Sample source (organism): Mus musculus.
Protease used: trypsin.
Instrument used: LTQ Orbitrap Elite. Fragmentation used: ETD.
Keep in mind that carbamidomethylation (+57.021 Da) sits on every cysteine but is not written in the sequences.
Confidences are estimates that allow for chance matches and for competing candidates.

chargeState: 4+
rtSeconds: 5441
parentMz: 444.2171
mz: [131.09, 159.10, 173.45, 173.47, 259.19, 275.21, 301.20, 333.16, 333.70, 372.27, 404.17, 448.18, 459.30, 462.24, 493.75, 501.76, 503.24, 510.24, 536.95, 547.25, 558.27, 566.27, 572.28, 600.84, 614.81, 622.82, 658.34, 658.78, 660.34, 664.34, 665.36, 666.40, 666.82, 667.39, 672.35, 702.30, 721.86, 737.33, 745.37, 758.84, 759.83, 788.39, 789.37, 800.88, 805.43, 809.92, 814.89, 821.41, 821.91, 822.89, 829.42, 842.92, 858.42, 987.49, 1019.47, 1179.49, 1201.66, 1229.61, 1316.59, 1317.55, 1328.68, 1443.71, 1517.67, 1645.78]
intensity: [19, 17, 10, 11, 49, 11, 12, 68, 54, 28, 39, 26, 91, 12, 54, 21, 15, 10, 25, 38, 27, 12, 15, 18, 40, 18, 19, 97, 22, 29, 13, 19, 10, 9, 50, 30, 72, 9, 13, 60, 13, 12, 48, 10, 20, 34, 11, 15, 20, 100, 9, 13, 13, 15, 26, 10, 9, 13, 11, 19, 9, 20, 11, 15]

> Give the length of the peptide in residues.
The peptide has 14 residues.

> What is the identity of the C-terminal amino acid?
The residue is lysine (K).

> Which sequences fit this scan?
EWDVLETECHSLKK
Probability correct: 99%

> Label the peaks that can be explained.
y2 +KK 275.21, z1 +K 131.09, z2 +K 259.19, z3 +L 372.27, z4 +S 459.30, z8(2+) 493.75, z9(2+) +E 558.27, z10(2+) +L 614.81, z11(2+) +V 664.34, z12(2+) +D 721.86, z13(2+) +W 814.89, c2 +EW 333.16, c3 +D 448.18, c4 +V 547.25, c5 +L 660.34, c6 +E 789.37, c8 +TE 1019.47, c9 +C 1179.49, c10(2+) +H 658.78, c11(2+) +S 702.30, c12(2+) +L 758.84, c13(2+) +K 822.89, z8+H 987.49, z12+H 1443.71

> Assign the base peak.
Ion c13(2+) is the peak at m/z 822.89: the first 13 residues (EWDVLETECHSLK), charge 2+.